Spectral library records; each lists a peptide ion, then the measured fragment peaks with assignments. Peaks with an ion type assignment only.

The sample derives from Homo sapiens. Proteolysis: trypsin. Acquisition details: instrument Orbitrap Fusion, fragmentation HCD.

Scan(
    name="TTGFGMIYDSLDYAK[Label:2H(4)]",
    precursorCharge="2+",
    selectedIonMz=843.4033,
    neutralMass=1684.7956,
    productMz=np.array([1483.705, 1426.673, 1279.616, 1222.599, 1091.552, 978.471, 960.465, 815.405, 700.380, 690.327, 613.349, 577.241, 500.264, 479.213, 464.216, 446.204, 431.177, 407.191, 393.157, 385.238, 379.197, 363.168, 336.138, 302.153, 279.097, 262.119, 260.123, 242.113, 222.174, 205.097, 203.102, 185.092, 177.102, 175.107, 159.076, 151.137, 136.075, 133.127, 120.081]),
    i=np.array([19, 7, 53, 19, 59, 100, 4, 33, 34, 4, 12, 15, 21, 4, 4, 11, 6, 3, 6, 25, 15, 5, 4, 5, 4, 17, 10, 43, 11, 6, 25, 16, 11, 26, 4, 5, 9, 3, 19]),
    ann=["y13", "y12", "y11", "y10", "y9", "y8", "y8-H2O", "y7", "y6", "b7-H2O", "y5", "b6-H2O", "y4", "internal IYDS", "b5", "b5-H2O", "internal DSLD", "b4", "internal GFGM", "y3", "a4", "internal TGFG", "internal FGM", "internal GMI", "internal YD", "internal GFG", "b3", "b3-H2O", "y2", "internal GF", "b2", "b2-H2O", "internal GF-CO", "a2", "internal TG", "y1", "imm. Y", "y1-H2O", "imm. F"]
)
Est. probability: 99%

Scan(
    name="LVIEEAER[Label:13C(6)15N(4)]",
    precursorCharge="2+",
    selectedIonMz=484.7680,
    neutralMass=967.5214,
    productMz=np.array([855.444, 756.376, 643.293, 625.279, 514.250, 496.236, 385.208, 372.178, 314.172, 243.134, 215.139, 213.160, 201.088, 185.165, 185.127]),
    i=np.array([11, 100, 40, 6, 24, 4, 9, 1, 2, 6, 6, 17, 1, 51, 10]),
    ann=["y7", "y6", "y5", "y5-H2O", "y4", "y4-H2O", "y3", "internal IEE", "y2", "internal IE", "internal IE-CO", "b2", "internal EA", "a2", "y1"]
)
Est. probability: 99%